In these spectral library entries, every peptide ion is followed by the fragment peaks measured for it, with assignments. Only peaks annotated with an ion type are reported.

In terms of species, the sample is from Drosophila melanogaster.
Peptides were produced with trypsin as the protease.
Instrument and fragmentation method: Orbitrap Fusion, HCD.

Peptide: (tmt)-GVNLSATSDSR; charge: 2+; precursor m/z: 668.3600
158.093,6 (y1-NH3)
175.119,12 (y1)
230.171,17 (intact tag)
244.141,2 (y2-H2O)
245.125,9 (y2-NH3)
259.197,3 (a1)
262.151,100 (y2)
287.192,11 (b1)
358.266,10 (a2)
360.152,2 (y3-NH3)
386.261,10 (b2)
472.309,3 (a3)
500.304,21 (b3)
585.393,8 (a4)
613.388,14 (b4)
636.296,3 (y6)
659.353,6 (parent-H2O²⁺)
672.425,2 (a5)
682.410,4 (b5-H2O)
700.421,15 (b5)
723.329,6 (y7)
743.463,3 (a6)
753.448,2 (b6-H2O)
771.458,11 (b6)
836.413,3 (y8)
872.507,6 (b7)
950.456,6 (y9)
959.538,2 (b8)
1049.525,2 (y10)
1056.555,2 (b9-H2O)
1074.565,23 (b9)
Est. probability: 0.99

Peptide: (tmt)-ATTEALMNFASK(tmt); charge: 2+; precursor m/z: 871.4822
230.170,100 (intact tag)
273.212,12 (a1)
301.206,16 (b1)
376.275,37 (y1)
402.254,11 (b2)
463.306,16 (y2)
503.301,7 (b3)
534.343,14 (y3)
604.348,6 (a4)
632.343,26 (b4)
675.385,5 (a5)
681.412,10 (y4)
703.380,33 (b5)
795.454,13 (y5)
816.465,27 (b6)
926.495,12 (y6)
947.505,12 (b7)
1039.579,7 (y7)
1061.547,13 (b8)
1110.615,7 (y8)
1208.615,6 (b9)
Est. probability: 0.99

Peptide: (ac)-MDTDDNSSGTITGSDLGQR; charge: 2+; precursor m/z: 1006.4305
146.064,12 (a1)
174.058,24 (b1)
175.119,28 (y1)
189.087,23 (int DT-CO)
199.071,17 (int DT-H2O)
202.082,7 (int NS)
217.082,20 (int DT)
286.151,6 (y2-NH3)
289.085,21 (b2)
303.177,6 (y2)
314.098,22 (int DTD-H2O)
317.109,6 (int DNS)
332.109,20 (int DTD)
343.172,9 (y3-NH3)
360.199,28 (y3)
361.135,7 (int TGSD)
372.122,7 (b3-H2O)
390.133,9 (b3)
447.136,18 (int DTDD)
456.256,9 (y4-NH3)
473.283,100 (y4)
487.149,7 (b4-H2O)
588.310,14 (y5)
675.342,10 (y6)
732.364,52 (y7)
803.252,7 (b7-H2O)
815.401,7 (y8-H2O)
821.262,9 (b7)
833.411,87 (y8)
946.495,35 (y9)
1047.543,16 (y10)
1086.553,7 (y11-H2O)
1104.564,39 (y11)
1173.586,7 (y12-H2O)
1191.596,34 (y12)
1278.628,18 (y13)
1392.670,7 (y14)
Est. probability: 0.99

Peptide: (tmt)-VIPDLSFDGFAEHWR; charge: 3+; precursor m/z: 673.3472
120.081,46 (F immonium)
175.119,9 (y1)
207.112,10 (int SF-CO)
213.087,6 (int PD)
230.170,7 (intact tag)
235.107,5 (int SF)
249.632,4 (y3²⁺)
263.102,5 (int FD)
301.243,7 (a1)
320.124,5 (int FDG)
329.238,29 (b1)
338.145,3 (int AEH)
344.171,3 (y2-NH3)
349.671,3 (y5²⁺)
361.197,14 (y2)
414.327,6 (a2)
442.322,64 (b2)
451.716,3 (y7²⁺)
481.230,6 (y3-NH3)
498.256,20 (y3)
627.299,13 (y4)
654.401,100 (b4)
698.336,28 (y5)
739.490,4 (a5)
767.485,23 (b5)
826.522,3 (a6)
836.506,20 (b6-H2O)
845.404,9 (y6)
854.517,21 (b6)
885.398,4 (y7-NH3)
902.425,43 (y7)
1000.427,4 (y8-NH3)
1017.452,31 (y8)
1164.519,12 (y9)
1173.633,4 (b9)
1251.552,8 (y10)
Est. probability: 0.99